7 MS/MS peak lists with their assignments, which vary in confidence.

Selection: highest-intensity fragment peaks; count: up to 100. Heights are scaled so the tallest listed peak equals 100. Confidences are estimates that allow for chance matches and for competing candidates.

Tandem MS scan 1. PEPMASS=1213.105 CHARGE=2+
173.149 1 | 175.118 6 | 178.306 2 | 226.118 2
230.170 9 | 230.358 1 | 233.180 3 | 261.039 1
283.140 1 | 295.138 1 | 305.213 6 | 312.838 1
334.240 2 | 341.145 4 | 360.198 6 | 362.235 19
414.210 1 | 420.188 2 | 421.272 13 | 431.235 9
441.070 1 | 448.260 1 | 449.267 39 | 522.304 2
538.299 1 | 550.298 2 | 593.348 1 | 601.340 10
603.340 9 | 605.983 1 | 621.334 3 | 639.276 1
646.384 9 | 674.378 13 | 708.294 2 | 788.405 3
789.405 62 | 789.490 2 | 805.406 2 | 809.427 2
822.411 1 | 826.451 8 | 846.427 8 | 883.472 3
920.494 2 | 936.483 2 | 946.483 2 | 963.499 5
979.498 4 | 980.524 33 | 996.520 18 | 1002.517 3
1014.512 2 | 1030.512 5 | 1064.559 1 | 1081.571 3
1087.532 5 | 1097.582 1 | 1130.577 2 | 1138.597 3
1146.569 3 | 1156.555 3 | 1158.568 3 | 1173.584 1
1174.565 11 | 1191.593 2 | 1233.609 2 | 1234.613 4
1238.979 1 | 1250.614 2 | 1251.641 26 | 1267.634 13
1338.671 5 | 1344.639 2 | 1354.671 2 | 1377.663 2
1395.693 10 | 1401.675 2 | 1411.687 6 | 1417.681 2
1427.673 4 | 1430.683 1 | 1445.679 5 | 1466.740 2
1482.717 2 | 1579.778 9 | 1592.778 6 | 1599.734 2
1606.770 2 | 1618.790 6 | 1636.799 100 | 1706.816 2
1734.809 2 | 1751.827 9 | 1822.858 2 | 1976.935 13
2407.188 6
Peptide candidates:
1. [+304.2071]-GSPGADGP[+15.9949]AGSP[+15.9949]GTPGPQGIAGQR 0.70
2. something else 0.30
Peak assignments: 175.118 is y1+ | 360.198 is y3+ | 431.235 is y4+ | 601.340 is y6+ | 826.451 is y8+ | 883.472 is y9+ | 980.524 is y10+ | 1081.571 is y11+ | 1138.597 is y12+ | 1251.641 is y13+ | 1338.671 is y14+ | 1395.693 is y15+ | 1466.740 is y16+ | 1579.778 is y17+ | 1636.799 is y18+ | 1751.827 is y19+ | 1822.858 is y20+ | 1976.935 is y22+ | 362.235 is b1+ | 449.267 is b2+ | 603.340 is b4+ | 674.378 is b5+ | 789.405 is b6+ | 846.427 is b7+ | 1030.512 is b9+ | 1087.532 is b10+ | 1174.565 is b11+ | 1344.639 is b13+ | 1445.679 is b14+ | 414.210 is y4-NH3+ | 809.427 is y8-NH3+ | 963.499 is y10-NH3+ | 1234.613 is y13-NH3+ | 1618.790 is y18-H2O+ | 1734.809 is y19-NH3+ | 1156.555 is b11-H2O+ | 1427.673 is b14-H2O+ | 334.240 is a1+ | 421.272 is a2+ | 646.384 is a5+ | 1002.517 is a9+ | 1146.569 is a11+ | 1417.681 is a14+ | 226.118 is PQ internal | 283.140 is GPQ internal | 341.145 is PGAD internal | 550.298 is PGPQGI internal | 305.213 is whole tag

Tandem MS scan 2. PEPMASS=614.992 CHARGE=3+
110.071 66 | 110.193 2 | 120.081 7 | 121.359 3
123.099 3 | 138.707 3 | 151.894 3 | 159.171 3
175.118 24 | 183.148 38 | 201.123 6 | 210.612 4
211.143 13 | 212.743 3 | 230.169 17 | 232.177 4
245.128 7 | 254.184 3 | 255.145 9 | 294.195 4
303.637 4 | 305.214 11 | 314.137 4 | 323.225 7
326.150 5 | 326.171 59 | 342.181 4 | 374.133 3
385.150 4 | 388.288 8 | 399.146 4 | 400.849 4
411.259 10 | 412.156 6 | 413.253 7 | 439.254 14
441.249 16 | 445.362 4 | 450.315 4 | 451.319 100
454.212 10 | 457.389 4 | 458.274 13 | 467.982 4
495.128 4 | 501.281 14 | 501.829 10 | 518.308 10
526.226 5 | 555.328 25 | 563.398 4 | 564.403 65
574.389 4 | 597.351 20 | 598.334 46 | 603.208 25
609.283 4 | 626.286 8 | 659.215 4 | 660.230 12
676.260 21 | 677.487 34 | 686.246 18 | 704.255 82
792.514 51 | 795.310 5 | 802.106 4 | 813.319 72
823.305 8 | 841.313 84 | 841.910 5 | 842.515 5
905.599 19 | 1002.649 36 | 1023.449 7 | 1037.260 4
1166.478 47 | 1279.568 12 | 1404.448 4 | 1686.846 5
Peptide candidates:
1. [+304.2071]-C[+45.9877]C[+45.9877]THPLDLLK[+304.2071] 0.90
Peak assignments: 451.319 is y1+ | 564.403 is y2+ | 677.487 is y3+ | 792.514 is y4+ | 905.599 is y5+ | 1002.649 is y6+ | 501.829 is y6++ | 454.212 is b1+ | 603.208 is b2+ | 704.255 is b3+ | 841.313 is b4+ | 526.226 is b6++ | 1166.478 is b7+ | 1279.568 is b8+ | 686.246 is b3-H2O+ | 823.305 is b4-H2O+ | 412.156 is b4-H2O++ | 676.260 is a3+ | 813.319 is a4+ | 183.148 is PL-CO internal | 211.143 is PL internal | 326.171 is PLD internal | 439.254 is PLDL internal | 110.071 is imm(H) | 305.214 is whole tag

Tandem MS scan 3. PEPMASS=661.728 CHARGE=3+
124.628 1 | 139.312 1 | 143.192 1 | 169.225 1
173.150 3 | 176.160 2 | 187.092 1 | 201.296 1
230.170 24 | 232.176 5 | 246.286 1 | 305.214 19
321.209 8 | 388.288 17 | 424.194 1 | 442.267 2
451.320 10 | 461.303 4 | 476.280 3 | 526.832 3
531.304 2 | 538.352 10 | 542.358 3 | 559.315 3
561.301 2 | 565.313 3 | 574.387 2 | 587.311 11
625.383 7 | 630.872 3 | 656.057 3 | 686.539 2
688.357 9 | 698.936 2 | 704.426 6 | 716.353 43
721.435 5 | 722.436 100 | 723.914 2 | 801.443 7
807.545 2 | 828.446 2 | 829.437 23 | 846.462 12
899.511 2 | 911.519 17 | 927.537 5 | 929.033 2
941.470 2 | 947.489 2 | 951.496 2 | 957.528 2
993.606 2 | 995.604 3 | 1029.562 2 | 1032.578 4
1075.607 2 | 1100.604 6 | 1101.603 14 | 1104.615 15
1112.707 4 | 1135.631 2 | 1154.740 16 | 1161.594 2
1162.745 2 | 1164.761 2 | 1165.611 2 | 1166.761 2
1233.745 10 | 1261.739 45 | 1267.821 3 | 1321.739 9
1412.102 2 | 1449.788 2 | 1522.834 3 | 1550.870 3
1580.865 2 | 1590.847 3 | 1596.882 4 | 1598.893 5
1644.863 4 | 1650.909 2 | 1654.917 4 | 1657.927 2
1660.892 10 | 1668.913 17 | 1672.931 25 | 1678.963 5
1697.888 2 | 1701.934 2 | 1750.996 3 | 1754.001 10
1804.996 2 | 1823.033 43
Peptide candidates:
1. [+304.2071]-NGQ[-17.0265]EIK[+304.2071]PSSK[+304.2071] 0.70
2. something else 0.30
Peak assignments: 451.320 is y1+ | 538.352 is y2+ | 625.383 is y3+ | 722.436 is y4+ | 1154.740 is y5+ | 1267.821 is y6+ | 698.936 is y7++ | 476.280 is b2+ | 587.311 is b3+ | 716.353 is b4+ | 829.437 is b5+ | 1261.739 is b6+ | 704.426 is y4-H2O+ | 559.315 is a3+ | 688.357 is a4+ | 801.443 is a5+ | 1233.745 is a6+ | 656.057 is p-NH3+++ | 305.214 is whole tag

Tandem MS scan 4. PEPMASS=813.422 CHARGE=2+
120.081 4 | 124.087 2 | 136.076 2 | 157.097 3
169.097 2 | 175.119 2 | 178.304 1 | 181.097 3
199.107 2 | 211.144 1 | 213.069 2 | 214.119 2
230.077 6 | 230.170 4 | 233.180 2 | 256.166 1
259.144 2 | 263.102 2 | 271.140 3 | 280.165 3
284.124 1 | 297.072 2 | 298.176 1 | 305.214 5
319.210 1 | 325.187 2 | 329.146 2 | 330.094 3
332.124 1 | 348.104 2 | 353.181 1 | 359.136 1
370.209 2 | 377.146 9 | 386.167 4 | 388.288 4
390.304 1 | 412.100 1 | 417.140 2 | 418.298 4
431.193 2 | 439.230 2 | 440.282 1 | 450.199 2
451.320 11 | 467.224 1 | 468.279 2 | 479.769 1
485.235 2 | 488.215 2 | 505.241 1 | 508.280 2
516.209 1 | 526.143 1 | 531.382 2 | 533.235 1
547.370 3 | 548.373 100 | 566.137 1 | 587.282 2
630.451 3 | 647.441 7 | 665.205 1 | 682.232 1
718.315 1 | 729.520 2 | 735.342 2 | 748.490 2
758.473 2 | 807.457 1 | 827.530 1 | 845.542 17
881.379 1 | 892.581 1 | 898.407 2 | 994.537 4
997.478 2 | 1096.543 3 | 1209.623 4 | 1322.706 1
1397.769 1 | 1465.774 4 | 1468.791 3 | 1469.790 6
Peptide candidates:
1. VGVNDFC[+45.9877]PTVPK[+304.2071] 0.90
Peak assignments: 451.320 is y1+ | 548.373 is y2+ | 647.441 is y3+ | 748.490 is y4+ | 845.542 is y5+ | 994.537 is y6+ | 157.097 is b2+ | 256.166 is b3+ | 370.209 is b4+ | 485.235 is b5+ | 827.530 is y5-H2O+ | 353.181 is b4-NH3+ | 467.224 is b5-H2O+ | 181.097 is PT-H2O internal | 199.107 is PT internal | 214.119 is VN internal | 230.077 is ND internal | 263.102 is DF internal | 271.140 is GVN internal | 280.165 is PTV-H2O internal | 297.072 is FC[+45.9877] internal | 298.176 is PTV internal | 329.146 is VND internal | 330.094 is C[+45.9877]PT-H2O internal | 348.104 is C[+45.9877]PT internal | 377.146 is NDF internal | 386.167 is GVND internal | 412.100 is DFC[+45.9877] internal | 526.143 is NDFC[+45.9877] internal | 120.081 is imm(F) | 305.214 is whole tag

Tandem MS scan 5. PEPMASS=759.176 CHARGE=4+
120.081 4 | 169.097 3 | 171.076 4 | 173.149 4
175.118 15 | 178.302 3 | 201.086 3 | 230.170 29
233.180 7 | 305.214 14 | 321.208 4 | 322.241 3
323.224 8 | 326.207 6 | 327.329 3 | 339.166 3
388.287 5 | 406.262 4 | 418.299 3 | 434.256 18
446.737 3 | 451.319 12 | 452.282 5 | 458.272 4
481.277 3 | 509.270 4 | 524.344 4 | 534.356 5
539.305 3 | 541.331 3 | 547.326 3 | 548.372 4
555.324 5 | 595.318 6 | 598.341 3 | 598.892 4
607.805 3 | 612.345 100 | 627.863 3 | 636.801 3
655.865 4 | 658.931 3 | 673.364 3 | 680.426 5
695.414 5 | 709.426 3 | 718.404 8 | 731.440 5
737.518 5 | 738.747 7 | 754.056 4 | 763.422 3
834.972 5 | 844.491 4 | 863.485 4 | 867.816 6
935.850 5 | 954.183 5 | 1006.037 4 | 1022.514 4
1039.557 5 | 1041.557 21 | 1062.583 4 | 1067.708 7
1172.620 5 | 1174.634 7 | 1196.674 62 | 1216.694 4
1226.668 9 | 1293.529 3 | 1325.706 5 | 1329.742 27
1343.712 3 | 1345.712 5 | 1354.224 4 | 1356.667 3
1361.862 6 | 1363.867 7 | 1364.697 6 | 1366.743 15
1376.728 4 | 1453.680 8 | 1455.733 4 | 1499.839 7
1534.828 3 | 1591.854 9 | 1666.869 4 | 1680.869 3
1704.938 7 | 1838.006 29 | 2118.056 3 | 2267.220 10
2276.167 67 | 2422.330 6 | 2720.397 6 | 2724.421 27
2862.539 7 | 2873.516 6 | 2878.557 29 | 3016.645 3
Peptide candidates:
1. [+304.2071]-EGTK[+304.2071]GDP[+15.9949]GPAGLP[+15.9949]GK[+304.2071]DGPP[+15.9949]GLR 0.70
2. something else 0.30
Peak assignments: 175.118 is y1+ | 458.272 is y4+ | 555.324 is y5+ | 612.345 is y6+ | 1216.694 is y9+ | 1329.742 is y10+ | 1499.839 is y12+ | 1838.006 is y16+ | 434.256 is b1+ | 541.331 is b5++ | 1196.674 is b6+ | 1366.743 is b8+ | 1534.828 is b10+ | 1591.854 is b11+ | 1704.938 is b12+ | 2422.330 is b16+ | 595.318 is y6-NH3+ | 406.262 is a1+ | 339.166 is P[+15.9949]GPA internal | 509.270 is P[+15.9949]GPAGL internal | 718.404 is K[+304.2071]GDP[+15.9949] internal | 305.214 is whole tag

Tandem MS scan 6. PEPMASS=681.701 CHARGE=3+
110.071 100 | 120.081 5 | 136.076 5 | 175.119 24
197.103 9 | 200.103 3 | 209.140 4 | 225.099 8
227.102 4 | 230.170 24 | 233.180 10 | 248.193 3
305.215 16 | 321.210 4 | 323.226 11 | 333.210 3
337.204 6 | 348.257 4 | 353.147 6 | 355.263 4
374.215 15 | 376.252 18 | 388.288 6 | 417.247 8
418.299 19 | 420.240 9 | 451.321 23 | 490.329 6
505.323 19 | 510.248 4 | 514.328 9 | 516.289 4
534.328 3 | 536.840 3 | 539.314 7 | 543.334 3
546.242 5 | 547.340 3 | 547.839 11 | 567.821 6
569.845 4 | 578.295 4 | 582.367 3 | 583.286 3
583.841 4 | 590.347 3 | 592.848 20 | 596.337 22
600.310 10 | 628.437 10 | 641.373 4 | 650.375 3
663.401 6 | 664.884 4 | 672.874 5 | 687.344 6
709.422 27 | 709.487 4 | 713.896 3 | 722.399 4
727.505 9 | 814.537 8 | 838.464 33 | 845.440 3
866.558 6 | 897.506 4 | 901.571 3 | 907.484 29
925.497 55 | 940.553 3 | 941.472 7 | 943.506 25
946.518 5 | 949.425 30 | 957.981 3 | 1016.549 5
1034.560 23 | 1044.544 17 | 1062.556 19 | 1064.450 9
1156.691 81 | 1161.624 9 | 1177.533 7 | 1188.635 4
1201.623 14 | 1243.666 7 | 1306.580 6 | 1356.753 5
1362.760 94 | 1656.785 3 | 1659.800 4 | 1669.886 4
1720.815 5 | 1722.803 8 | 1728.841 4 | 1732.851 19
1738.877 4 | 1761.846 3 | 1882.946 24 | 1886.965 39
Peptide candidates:
1. [+304.2071]-K[+304.2071]EIDC[+45.9877]LSPEAQR 0.90
Peak assignments: 175.119 is y1+ | 374.215 is y3+ | 600.310 is y5+ | 687.344 is y6+ | 949.425 is y8+ | 1064.450 is y9+ | 1177.533 is y10+ | 1306.580 is y11+ | 866.558 is b2+ | 490.329 is b3++ | 547.839 is b4++ | 1243.666 is b5+ | 1356.753 is b6+ | 722.399 is b7++ | 1669.886 is b9+ | 583.286 is y5-NH3+ | 305.215 is whole tag

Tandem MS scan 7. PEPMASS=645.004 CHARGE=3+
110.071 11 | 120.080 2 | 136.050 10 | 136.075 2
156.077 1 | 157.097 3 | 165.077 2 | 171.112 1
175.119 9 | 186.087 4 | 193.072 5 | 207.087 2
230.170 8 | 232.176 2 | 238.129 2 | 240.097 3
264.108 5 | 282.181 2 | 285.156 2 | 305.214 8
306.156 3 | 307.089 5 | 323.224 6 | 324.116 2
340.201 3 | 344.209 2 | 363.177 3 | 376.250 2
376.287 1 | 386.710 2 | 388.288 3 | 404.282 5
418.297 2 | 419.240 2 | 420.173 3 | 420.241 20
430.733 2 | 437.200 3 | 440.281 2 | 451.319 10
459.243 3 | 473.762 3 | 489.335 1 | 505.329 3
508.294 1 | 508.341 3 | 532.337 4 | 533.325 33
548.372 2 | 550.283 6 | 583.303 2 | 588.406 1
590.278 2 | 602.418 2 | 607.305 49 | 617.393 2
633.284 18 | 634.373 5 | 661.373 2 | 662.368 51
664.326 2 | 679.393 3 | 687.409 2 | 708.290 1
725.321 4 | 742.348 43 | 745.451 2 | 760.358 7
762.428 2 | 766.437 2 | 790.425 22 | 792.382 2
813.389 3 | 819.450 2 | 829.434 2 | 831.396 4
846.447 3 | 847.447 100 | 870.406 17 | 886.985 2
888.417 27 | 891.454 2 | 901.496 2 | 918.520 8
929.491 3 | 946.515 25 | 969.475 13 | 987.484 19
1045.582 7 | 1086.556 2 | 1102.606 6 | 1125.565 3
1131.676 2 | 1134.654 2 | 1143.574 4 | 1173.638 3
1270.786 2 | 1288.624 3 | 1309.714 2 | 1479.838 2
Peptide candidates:
1. [+304.2071]-DLEQGVVGAH[+15.9949]GLLC[+45.9877]R 0.40
2. something else 0.60
Peak assignments: 175.119 is y1+ | 324.116 is y2+ | 437.200 is y3+ | 550.283 is y4+ | 607.305 is y5+ | 760.358 is y6+ | 831.396 is y7+ | 888.417 is y8+ | 987.484 is y9+ | 1086.556 is y10+ | 1143.574 is y11+ | 420.241 is b1+ | 533.325 is b2+ | 662.368 is b3+ | 790.425 is b4+ | 847.447 is b5+ | 946.515 is b6+ | 1045.582 is b7+ | 1102.606 is b8+ | 1173.638 is b9+ | 307.089 is y2-NH3+ | 420.173 is y3-NH3+ | 590.278 is y5-NH3+ | 829.434 is b5-H2O+ | 929.491 is b6-NH3+ | 505.329 is a2+ | 634.373 is a3+ | 762.428 is a4+ | 819.450 is a5+ | 918.520 is a6+ | 157.097 is GV internal | 171.112 is GL internal | 186.087 is QG internal | 285.156 is QGV internal | 110.071 is imm(H) | 305.214 is whole tag

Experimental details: Organism(s): Mus musculus. Peptides were generated by digestion with trypsin. Source instrument: Orbitrap Fusion Lumos.